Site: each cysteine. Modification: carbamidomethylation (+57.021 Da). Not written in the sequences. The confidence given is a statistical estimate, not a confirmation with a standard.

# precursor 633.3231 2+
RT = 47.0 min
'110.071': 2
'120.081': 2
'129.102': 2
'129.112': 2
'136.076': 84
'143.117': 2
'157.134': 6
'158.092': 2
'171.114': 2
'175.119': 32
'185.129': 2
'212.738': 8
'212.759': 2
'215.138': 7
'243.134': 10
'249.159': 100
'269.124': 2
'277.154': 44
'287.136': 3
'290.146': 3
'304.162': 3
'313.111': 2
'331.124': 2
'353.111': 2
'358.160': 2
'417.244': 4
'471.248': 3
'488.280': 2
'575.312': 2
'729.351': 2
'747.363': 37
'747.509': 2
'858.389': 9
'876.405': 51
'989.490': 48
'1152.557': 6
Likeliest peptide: LYIEDGSAIER
Reliability: very high, 99%
Elemental formula: C55H88N14O20
Precursor error: +1.4 ppm
Matched intensity: 93%
Backbone bonds with an ion: 9 of 10
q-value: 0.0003
From protein: Succinate--CoA ligase [ADP-forming] subunit beta (sucC, N0BHF5)
Position in protein: 106-116
Observed mass: 1264.632 Da
Residues whose order the peaks leave open: D5-G6
Peak labels:
m/z 129.112: imm. R
m/z 136.076: imm. Y
m/z 157.134: int(AI-CO)
m/z 158.092: y1-NH3
m/z 175.119: y1
m/z 185.129: int(AI)
m/z 215.138: int(IE-CO)
m/z 243.134: int(IE)
m/z 249.159: a2
m/z 277.154: b2
m/z 287.136: y2-NH3
m/z 304.162: y2
m/z 331.124: int(DGSA)
m/z 358.160: int(IED)
m/z 417.244: y3
m/z 488.280: y4
m/z 575.312: y5
m/z 729.351: y7-H2O
m/z 747.363: y7
m/z 858.389: y8-H2O
m/z 876.405: y8
m/z 989.490: y9
m/z 1152.557: y10

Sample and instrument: Organism of origin: Hyphomicrobium sp. MC8b. Sample details: strain: MC8b; material: cells; medium: mineral minimal medium; time: exponential phase; genome: PRJEB40967. Digestion was done with trypsin. MS instrument: Q Exactive HF.